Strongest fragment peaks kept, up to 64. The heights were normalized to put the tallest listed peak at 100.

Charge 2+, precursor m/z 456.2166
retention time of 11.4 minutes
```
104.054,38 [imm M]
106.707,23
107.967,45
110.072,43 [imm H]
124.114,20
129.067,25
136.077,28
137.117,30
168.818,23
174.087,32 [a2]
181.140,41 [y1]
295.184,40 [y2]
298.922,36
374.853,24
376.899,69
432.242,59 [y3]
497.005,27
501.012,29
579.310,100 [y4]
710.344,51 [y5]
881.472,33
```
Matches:
- NSMFHNR(+6.02) (prob. 99%)
Mods: a heavy SILAC label on R7
Molecular formula: C31[13C]6H56N14O11S
Matched intensity: 50%
Backbone bonds with an ion: 5 of 6
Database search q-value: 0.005
From protein: Protein arginine N-methyltransferase 1 (PRMT1, Q99873)
Position in protein: 78-84

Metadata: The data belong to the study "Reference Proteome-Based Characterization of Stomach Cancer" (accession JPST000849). The sample originates from Homo sapiens. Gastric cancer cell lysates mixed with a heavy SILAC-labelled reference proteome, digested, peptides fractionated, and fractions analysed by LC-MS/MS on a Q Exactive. Sample details: strain: SNU-16; material: cells; health: stomach cancer; fraction: fraction 6. Digested with trypsin. Tandem mass spectra were obtained on Q Exactive by means of HCD fragmentation.